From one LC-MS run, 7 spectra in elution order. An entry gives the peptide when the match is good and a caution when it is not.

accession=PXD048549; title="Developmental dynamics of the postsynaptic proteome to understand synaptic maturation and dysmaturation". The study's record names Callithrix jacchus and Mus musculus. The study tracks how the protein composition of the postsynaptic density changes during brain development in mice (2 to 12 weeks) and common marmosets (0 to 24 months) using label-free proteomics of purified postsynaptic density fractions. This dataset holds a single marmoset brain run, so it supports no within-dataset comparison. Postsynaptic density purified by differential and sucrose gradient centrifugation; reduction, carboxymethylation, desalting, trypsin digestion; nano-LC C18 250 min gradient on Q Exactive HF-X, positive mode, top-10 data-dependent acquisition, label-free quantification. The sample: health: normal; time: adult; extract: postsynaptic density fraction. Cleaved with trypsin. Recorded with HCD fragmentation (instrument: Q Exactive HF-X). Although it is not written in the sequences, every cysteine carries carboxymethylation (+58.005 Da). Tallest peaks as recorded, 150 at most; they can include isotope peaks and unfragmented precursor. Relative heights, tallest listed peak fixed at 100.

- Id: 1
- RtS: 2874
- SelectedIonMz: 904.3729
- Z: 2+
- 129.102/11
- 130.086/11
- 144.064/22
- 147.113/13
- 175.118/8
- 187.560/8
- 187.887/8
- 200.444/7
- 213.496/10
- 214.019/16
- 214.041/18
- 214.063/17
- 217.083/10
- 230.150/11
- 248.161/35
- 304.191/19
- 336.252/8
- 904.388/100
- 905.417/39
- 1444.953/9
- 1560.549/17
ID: unassigned

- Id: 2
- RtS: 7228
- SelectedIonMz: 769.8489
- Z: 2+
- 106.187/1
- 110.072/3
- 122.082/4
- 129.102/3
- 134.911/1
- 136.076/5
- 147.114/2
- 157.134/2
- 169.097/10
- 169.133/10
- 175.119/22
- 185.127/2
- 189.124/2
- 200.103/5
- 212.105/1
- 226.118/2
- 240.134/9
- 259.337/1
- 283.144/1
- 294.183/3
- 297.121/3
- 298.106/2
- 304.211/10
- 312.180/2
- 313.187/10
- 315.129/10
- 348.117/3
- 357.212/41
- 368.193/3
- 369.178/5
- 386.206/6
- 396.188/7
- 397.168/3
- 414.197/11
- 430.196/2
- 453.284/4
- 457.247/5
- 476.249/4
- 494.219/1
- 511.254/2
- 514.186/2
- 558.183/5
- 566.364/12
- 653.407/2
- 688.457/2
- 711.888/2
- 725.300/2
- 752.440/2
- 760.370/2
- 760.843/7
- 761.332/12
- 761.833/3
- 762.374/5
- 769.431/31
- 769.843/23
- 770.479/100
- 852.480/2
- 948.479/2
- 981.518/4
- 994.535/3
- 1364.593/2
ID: none found

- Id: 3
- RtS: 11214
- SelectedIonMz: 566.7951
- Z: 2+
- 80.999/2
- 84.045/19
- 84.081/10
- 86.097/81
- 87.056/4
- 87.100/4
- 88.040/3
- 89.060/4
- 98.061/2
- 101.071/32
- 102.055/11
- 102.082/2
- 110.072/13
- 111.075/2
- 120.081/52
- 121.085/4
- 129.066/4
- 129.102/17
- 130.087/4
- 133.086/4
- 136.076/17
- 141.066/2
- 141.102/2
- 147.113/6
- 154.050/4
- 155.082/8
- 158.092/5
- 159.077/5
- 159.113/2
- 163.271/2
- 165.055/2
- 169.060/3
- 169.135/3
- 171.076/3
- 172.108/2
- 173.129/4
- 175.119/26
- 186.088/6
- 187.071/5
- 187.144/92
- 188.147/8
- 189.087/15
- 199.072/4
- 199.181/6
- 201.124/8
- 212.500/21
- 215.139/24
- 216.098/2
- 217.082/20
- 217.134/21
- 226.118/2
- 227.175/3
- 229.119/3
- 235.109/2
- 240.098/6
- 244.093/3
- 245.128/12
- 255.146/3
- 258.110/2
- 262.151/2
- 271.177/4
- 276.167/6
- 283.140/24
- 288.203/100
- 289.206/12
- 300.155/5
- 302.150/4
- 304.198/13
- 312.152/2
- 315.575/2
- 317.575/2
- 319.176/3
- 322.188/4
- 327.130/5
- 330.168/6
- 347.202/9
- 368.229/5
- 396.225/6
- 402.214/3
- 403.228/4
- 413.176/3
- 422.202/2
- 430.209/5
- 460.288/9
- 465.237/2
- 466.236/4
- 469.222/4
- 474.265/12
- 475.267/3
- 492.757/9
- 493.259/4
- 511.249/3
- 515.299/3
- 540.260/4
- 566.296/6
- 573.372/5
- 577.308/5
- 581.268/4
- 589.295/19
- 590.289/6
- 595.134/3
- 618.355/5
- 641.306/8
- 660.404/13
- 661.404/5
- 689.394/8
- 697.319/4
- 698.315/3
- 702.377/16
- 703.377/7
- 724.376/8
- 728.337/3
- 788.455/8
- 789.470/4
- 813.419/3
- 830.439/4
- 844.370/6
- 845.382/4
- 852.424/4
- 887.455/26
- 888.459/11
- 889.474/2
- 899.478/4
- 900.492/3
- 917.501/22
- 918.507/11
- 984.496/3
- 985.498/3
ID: unassigned
Some peaks fit a peptide that may have been co-isolated: TIEQSLLATR (2+), giving 175.119 is y1+ | 215.139 is b2+ | 276.167 is y2+ | 347.202 is y3+ | 460.288 is y4+ | 573.372 is y5+ | 660.404 is y6+ | 917.501 is y8+

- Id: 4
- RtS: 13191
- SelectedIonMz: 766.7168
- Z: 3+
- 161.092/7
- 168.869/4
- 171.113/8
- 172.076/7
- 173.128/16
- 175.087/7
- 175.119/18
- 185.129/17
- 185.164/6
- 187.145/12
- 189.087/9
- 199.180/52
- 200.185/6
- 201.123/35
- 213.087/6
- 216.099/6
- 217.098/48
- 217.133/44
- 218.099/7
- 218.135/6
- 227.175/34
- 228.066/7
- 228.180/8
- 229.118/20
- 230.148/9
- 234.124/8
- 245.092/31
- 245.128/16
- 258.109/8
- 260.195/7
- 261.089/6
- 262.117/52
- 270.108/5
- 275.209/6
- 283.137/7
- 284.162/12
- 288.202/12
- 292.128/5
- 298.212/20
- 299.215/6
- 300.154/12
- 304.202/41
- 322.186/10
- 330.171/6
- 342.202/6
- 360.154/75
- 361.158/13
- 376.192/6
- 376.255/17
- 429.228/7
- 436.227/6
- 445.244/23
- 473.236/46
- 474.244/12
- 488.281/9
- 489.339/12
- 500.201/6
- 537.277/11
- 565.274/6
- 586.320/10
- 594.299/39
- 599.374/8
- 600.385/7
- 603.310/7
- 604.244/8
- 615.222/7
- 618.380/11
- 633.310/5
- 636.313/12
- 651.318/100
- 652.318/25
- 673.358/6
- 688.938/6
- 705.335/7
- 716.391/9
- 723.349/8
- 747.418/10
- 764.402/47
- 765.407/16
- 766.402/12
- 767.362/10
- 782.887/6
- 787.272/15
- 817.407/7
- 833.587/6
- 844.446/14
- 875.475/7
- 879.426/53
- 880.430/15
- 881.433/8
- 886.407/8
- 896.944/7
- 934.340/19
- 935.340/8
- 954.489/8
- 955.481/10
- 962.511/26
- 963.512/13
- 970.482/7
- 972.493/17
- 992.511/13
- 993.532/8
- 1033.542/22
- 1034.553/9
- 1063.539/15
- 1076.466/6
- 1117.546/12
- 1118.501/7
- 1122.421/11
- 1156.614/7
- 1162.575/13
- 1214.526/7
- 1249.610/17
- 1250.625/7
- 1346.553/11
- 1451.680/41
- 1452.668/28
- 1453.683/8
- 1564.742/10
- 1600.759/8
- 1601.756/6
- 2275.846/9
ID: FNPFDLISDSEASQEEITKK 90%
Interpreted peaks: 360.154 is int. PFD | 262.117 is b2+ | 473.236 is int. PFDL | 1451.680 is y13+ | 245.092 is b2-NH3+ | 962.511 is y8+ | 1033.542 is y9+ | 376.255 is y3+ | 1249.610 is y11+ | 1162.575 is y10+ | 361.158 is int. PFD isotope | 963.512 is y8+ isotope | 489.339 is y4+ | 474.244 is int. PFDL isotope | 618.380 is y5+ | 747.418 is y6+ | 586.320 is int. PFDLI | 1564.742 is y14+ | 1034.553 is y9+ isotope | 604.244 is b5-NH3+ | 234.124 is a2+ | 896.944 is y16++ | 1118.501 is b10-H2O+ | 875.475 is y7+ | 970.482 is y17++ | 782.887 is y14++ | 342.202 is int. DLI | 275.209 is y2+ | 673.358 is int. PFDLIS

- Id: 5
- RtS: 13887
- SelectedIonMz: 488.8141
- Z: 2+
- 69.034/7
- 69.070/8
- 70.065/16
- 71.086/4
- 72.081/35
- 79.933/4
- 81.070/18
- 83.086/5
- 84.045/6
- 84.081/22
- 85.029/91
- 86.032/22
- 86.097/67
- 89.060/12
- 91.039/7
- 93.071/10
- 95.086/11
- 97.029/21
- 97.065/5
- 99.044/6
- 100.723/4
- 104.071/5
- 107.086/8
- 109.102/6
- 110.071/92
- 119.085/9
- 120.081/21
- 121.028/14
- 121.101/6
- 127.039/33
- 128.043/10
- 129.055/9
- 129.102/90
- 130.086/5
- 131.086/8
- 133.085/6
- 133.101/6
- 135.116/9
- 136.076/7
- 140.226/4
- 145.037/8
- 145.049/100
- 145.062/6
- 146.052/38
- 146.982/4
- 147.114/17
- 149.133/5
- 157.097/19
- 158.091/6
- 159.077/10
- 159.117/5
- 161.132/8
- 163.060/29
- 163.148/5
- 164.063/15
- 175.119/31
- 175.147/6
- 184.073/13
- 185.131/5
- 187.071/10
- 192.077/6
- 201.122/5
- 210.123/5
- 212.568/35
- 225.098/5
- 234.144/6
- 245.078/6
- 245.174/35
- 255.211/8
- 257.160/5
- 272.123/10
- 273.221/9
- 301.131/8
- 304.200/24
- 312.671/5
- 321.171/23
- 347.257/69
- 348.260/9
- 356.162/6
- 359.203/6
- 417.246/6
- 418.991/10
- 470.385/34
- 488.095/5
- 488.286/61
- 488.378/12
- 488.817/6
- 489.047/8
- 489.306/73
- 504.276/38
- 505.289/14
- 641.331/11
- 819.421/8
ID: unidentified

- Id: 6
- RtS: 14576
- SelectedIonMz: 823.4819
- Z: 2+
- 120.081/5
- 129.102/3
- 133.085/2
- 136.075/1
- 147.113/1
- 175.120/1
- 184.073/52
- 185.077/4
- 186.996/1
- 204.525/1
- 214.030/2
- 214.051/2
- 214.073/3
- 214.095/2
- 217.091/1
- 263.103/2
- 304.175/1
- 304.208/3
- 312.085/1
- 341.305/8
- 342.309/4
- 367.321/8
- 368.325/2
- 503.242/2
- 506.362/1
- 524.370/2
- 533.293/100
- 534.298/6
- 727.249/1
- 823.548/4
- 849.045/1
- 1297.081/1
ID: no confident match

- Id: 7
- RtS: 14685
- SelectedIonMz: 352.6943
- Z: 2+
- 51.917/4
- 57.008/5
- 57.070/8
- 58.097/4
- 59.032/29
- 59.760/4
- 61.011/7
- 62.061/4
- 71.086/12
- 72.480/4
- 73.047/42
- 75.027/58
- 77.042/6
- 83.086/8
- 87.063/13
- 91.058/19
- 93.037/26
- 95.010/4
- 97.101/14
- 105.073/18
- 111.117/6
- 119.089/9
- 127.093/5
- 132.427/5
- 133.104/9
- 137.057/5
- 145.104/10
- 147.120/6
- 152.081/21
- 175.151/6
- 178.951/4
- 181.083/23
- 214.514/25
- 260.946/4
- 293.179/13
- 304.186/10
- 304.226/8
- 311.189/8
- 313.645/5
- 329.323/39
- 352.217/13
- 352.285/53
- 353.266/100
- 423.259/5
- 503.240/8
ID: not identified